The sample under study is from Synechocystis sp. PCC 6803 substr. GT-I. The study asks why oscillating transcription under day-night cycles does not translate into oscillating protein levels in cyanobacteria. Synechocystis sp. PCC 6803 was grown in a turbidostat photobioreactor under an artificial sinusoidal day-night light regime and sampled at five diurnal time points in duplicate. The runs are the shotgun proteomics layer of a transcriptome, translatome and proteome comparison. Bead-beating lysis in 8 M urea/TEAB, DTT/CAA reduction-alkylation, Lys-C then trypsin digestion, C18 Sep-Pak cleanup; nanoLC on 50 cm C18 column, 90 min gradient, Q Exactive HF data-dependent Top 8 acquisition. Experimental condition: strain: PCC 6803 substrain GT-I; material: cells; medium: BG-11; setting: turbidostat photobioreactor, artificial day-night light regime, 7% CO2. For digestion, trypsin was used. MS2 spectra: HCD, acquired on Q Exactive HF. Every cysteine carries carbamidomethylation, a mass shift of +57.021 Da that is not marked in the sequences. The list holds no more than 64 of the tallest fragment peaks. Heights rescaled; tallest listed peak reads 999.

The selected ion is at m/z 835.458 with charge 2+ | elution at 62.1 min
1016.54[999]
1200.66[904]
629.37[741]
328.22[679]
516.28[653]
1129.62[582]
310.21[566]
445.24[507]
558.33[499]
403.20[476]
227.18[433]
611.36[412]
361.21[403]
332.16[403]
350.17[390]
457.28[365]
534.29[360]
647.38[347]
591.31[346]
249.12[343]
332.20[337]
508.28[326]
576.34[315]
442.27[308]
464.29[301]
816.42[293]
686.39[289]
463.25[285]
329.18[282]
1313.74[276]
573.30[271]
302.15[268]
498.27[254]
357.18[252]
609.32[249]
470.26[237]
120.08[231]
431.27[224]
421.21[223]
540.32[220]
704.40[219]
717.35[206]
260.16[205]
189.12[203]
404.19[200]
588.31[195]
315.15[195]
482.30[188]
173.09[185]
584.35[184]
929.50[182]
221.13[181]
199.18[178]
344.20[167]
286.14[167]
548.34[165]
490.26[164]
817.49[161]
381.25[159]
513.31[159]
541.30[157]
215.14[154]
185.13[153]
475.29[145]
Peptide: AN[Deamidated]GLIAISLVEGDQLR 98%
PTMs: deamidation on N2
Chemical formula: C72H124N20O25
Calculated monoisotopic mass: 1668.9046 Da
Matched intensity: 26%
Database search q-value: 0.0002
Protein: DNA gyrase subunit A (gyrA, Q55738)
Protein positions: 638-653
Fragment ions: 1016.54 y9, 1200.66 y11, 1129.62 y10, 442.27 a5, 816.42 y7, 329.18 a4, 1313.74 y12, 357.18 b4, 470.26 b5, 717.35 y6, 588.31 y5, 929.50 y8, 286.14 internal N[Deamidated]GL, 513.31 a6, 541.30 b6